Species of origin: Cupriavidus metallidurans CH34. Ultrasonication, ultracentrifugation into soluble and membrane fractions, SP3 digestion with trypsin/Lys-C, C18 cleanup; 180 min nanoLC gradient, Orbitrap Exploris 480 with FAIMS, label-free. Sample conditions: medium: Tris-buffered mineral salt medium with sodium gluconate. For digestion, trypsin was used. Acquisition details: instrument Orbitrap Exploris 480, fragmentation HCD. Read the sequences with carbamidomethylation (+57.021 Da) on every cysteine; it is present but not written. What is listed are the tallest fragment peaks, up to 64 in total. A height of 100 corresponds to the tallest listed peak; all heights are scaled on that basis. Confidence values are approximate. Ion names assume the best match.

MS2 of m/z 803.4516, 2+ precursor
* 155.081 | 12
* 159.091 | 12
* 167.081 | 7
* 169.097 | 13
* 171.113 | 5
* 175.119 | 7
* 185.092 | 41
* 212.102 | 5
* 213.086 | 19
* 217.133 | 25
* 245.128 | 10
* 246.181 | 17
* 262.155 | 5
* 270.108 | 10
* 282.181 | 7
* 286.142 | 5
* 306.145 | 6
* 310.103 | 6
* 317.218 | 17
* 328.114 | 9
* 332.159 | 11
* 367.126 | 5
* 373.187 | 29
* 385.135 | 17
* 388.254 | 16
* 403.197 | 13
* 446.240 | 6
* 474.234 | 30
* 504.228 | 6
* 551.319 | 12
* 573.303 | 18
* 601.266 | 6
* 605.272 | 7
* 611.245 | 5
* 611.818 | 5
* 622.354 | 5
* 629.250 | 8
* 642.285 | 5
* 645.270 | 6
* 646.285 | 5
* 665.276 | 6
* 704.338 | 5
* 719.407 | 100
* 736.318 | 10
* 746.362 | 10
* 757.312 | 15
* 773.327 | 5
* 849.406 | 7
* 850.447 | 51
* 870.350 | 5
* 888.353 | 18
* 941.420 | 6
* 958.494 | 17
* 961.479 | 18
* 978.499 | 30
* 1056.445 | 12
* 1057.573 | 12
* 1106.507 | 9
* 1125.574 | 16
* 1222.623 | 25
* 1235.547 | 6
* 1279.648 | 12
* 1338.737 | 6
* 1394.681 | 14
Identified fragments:
* 175.119 = y1 +R
* 958.494 = y10
* 1338.737 = y14
* 155.081 = b2 +PG
Leading candidate: PGLPAIVGEAAATPVSR (80%); or another sequence or form (20%)